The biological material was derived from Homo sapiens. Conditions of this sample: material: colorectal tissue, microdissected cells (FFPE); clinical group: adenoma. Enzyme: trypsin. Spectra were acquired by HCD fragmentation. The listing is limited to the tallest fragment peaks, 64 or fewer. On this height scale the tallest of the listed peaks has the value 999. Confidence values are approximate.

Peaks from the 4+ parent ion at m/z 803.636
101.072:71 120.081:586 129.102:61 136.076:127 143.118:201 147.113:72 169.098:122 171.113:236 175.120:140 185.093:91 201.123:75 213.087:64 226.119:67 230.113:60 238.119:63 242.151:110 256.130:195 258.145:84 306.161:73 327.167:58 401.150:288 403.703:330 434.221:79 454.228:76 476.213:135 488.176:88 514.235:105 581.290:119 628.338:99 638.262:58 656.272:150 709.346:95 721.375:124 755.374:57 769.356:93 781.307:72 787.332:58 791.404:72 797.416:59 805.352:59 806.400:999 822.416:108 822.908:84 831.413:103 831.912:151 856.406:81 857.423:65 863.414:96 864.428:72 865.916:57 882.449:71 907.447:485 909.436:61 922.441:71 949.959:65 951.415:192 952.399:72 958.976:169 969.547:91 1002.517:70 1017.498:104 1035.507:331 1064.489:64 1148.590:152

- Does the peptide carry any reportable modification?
  Nope.

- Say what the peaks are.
  175.120  y1
306.161  y2
434.221  y3
581.290  y4
709.346  y5
806.400  y6
403.703  y6^2
907.447  y7
454.228  y7^2
1035.507  y8
1148.590  y9
831.413  y14^2
958.976  y17^2
171.113  b2
258.145  b3
951.415  b10
1017.498  y8-18
865.916  y15-18^2
327.167  b4-18
143.118  a2
169.098  int PA
185.093  int SP
201.123  int LS
226.119  int PQ
230.113  int QT
238.119  int SPA-18
242.151  int LQ
256.130  int SPA
401.150  int PMGD
514.235  int PMGDI
101.072  immonium Q
120.081  immonium F
831.912  y14^2 isotope

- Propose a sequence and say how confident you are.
  * VASSSSGNNFLSGSPASPMGDILQTPQFQMR (99%)

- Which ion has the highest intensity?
  The peak at m/z 806.400 comes from y6, that is, the last 6 residues (PQFQMR), charge 1+.

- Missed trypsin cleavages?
  Count: 0.

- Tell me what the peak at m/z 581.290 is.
  Identity of m/z 581.290: y4 - the last 4 residues (FQMR), charge 1+.